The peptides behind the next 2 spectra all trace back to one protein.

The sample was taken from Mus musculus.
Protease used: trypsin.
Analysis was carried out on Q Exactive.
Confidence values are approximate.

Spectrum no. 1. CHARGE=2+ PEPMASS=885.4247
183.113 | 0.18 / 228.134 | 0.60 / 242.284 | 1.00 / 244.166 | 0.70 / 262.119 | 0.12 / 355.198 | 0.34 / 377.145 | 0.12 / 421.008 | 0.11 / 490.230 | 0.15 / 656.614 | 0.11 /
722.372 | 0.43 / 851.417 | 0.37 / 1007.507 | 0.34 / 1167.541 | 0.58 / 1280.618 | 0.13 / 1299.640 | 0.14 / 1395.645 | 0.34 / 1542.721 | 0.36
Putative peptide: LNFDLC(+57.02)K(+27.99)ETTFEPK
Confidence in the match: 90%
Fragment ions:
183.113 | 0.18 [?] / 228.134 | 0.60 [b2] / 242.284 | 1.00 [?] / 244.166 | 0.70 [y2] / 262.119 | 0.12 [NF internal] / 355.198 | 0.34 [y3-H2O] / 377.145 | 0.12 [NFD internal] / 421.008 | 0.11 [?] / 490.230 | 0.15 [b4] / 656.614 | 0.11 [?] /
722.372 | 0.43 [y6] / 851.417 | 0.37 [y7] / 1007.507 | 0.34 [y8] / 1167.541 | 0.58 [y9] / 1280.618 | 0.13 [y10] / 1299.640 | 0.14 [?] / 1395.645 | 0.34 [y11] / 1542.721 | 0.36 [y12]

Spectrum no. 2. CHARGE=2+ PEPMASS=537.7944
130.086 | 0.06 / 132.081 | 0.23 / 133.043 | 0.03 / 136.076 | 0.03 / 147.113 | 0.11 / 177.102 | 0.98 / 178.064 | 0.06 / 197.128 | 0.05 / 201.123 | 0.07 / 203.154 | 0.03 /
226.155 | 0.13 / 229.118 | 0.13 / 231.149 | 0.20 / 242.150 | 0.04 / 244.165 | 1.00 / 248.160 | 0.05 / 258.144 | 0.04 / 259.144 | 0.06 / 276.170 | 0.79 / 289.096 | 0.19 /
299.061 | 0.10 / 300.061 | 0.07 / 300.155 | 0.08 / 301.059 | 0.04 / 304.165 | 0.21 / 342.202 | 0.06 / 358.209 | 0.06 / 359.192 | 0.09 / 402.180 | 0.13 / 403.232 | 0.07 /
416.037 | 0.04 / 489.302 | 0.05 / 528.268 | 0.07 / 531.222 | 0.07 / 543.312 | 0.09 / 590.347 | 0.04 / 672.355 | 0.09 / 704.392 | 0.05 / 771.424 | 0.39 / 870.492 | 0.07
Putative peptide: (+57.02)-FVVELADPK
Confidence in the match: 85%
Fragment ions:
130.086 | 0.06 [y1-NH3] / 132.081 | 0.23 [?] / 133.043 | 0.03 [?] / 136.076 | 0.03 [?] / 147.113 | 0.11 [y1] / 177.102 | 0.98 [a1] / 178.064 | 0.06 [?] / 197.128 | 0.05 [?] / 201.123 | 0.07 [VE-CO internal] / 203.154 | 0.03 [?] /
226.155 | 0.13 [y2-H2O] / 229.118 | 0.13 [VE internal] / 231.149 | 0.20 [?] / 242.150 | 0.04 [?] / 244.165 | 1.00 [y2] / 248.160 | 0.05 [?] / 258.144 | 0.04 [?] / 259.144 | 0.06 [?] / 276.170 | 0.79 [a2] / 289.096 | 0.19 [?] /
299.061 | 0.10 [?] / 300.061 | 0.07 [?] / 300.155 | 0.08 [LAD internal] / 301.059 | 0.04 [?] / 304.165 | 0.21 [b2] / 342.202 | 0.06 [VEL internal] / 358.209 | 0.06 [?] / 359.192 | 0.09 [y3] / 402.180 | 0.13 [?] / 403.232 | 0.07 [b3] /
416.037 | 0.04 [?] / 489.302 | 0.05 [?] / 528.268 | 0.07 [?] / 531.222 | 0.07 [?] / 543.312 | 0.09 [y5] / 590.347 | 0.04 [?] / 672.355 | 0.09 [y6] / 704.392 | 0.05 [?] / 771.424 | 0.39 [y7] / 870.492 | 0.07 [y8]

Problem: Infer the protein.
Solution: Myosin-binding protein C, slow-type (Mybpc1, A0A571BEN1).

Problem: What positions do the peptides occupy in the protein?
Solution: FVVELADPK (259-267), LNFDLCKETTFEPK (656-669).

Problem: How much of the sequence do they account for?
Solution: They cover 2% of the protein, 23 of its 1139 residues.